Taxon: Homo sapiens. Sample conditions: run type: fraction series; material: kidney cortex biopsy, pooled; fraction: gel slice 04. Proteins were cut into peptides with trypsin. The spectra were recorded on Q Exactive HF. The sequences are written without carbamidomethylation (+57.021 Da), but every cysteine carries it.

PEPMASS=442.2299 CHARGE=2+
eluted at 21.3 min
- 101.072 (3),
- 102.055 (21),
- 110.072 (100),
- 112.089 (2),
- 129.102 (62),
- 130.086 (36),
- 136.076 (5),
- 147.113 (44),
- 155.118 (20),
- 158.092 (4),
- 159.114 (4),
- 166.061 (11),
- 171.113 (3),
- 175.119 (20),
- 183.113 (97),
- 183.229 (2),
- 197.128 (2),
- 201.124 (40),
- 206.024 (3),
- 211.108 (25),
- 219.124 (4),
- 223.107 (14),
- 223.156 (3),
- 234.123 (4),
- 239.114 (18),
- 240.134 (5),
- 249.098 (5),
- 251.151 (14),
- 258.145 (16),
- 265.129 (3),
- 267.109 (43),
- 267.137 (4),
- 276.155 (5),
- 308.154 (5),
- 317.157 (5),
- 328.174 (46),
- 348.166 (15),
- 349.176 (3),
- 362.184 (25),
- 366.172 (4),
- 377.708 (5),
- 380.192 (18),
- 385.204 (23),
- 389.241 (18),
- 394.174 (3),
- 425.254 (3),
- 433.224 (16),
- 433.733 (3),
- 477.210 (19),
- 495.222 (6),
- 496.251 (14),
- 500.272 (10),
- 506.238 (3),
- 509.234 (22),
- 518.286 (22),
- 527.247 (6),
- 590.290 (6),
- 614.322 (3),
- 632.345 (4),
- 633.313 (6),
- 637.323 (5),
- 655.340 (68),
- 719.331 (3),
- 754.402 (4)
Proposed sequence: HLDEIEK
Conf.: 55%
Could also be: HLDEEIK (prob. 20%); anything else (prob. 25%)
Two adjacent residues could be the other way round.
Neutral mass: 882.445 Da
Annotated peaks under the best match: 102.055 imm. E, 110.072 imm. H, 129.102 y(1)-H2O, 130.086 y(1)-NH3, 147.113 y(1), 223.156 a(2), 251.151 b(2), 258.145 y(2)-H2O, 276.155 y(2), 308.154 y(5)-H2O^2, 317.157 y(5)^2, 348.166 b(3)-H2O, 366.172 b(3), 389.241 y(3), 433.224 prec-H2O^2, 477.210 b(4)-H2O, 495.222 b(4), 500.272 y(4)-H2O, 518.286 y(4), 590.290 b(5)-H2O, 633.313 y(5), 719.331 b(6)-H2O